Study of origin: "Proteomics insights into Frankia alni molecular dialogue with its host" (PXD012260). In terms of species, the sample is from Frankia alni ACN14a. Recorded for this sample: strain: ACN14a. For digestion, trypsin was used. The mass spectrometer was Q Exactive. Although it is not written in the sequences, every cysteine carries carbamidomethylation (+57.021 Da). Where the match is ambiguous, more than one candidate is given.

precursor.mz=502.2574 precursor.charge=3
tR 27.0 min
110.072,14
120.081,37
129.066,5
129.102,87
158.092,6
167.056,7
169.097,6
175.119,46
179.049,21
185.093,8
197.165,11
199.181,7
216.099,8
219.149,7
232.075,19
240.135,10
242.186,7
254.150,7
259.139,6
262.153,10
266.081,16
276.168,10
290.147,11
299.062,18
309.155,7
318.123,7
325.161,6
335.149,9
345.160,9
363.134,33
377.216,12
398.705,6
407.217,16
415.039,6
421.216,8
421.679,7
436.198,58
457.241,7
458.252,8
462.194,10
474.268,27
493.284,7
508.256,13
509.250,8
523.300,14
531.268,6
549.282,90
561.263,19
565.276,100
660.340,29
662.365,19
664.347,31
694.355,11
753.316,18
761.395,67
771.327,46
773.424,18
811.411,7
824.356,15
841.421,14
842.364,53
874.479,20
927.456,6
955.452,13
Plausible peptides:
- HKVAEEFVGMTTR	almost certain, 98%
Calculated monoisotopic mass: 1503.7504 Da; Explained intensity: 25%; Cleavages seen: 7 of 12; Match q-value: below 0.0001; Order taken from the database: H1-E6
Ions assigned: 110.072 H immonium, 120.081 F immonium, 158.092 y1-NH3+, 175.119 y1+, 259.139 y2-NH3+, 276.168 y2+, 377.216 y3+, 421.216 b7++, 508.256 y4+, 565.276 y5+, 664.347 y6+, 694.355 b6+, 811.411 y7+, 841.421 b7+
Likely also present: EGRPSEDAILTCR (3+), giving 335.149 y2+, 436.198 y3+, 549.282 y4+, 662.365 y5+, 771.327 b7+, 842.364 b8+, 955.452 b9+